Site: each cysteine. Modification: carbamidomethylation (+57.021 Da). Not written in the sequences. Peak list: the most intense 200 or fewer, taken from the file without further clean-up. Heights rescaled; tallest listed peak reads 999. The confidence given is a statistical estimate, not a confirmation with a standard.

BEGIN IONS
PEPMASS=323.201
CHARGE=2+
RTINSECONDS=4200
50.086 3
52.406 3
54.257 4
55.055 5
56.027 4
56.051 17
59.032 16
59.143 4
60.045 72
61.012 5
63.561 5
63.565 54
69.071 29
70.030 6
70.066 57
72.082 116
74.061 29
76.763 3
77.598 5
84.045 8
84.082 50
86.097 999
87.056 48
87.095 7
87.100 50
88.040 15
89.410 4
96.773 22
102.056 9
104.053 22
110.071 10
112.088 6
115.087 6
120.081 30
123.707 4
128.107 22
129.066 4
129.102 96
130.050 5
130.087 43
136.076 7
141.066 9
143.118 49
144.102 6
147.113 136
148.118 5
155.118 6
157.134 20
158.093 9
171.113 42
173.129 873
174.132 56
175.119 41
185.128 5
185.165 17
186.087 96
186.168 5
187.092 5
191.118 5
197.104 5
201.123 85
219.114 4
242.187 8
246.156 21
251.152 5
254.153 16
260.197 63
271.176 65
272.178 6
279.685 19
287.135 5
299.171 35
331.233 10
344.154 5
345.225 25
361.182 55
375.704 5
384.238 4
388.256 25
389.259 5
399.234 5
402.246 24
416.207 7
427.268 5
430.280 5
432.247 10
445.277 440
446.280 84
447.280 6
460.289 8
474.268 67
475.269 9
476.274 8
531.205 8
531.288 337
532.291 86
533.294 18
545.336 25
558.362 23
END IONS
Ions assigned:
147.113	y1
260.197	y2
331.233	y3
388.256	y4
445.277	y5
558.362	y6
279.685	y6^2
201.123	b2
129.102	y1-H2O
130.087	y1-NH3
242.187	y2-H2O
60.045	a1
173.129	a2
129.066	int. GA
143.118	int. LG-CO
157.134	int. AL-CO
171.113	int. LG
185.128	int. AL
186.087	int. GGA
299.171	int. LGGA
84.082	immonium K-NH3
86.097	immonium L/I
87.100	immonium L/I+i
148.118	y1+i
174.132	a2+i
187.092	int. GGA+i
389.259	y4+i
446.280	y5+i
447.280	y5+2i
Proposed peptide: SLGGALK
Confidence: 0.95
Other contenders: none close
Elemental formula: C28H52N8O9
Bond coverage: 6 of 6
Observed mass: 644.387 Da

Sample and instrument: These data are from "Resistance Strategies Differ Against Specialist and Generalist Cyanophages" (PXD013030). Experimental condition: organism: Synechococcus; treatment: cyanophage infection. Protease: trypsin. Mass spectrometer: Q Exactive. Fragmentation method: HCD.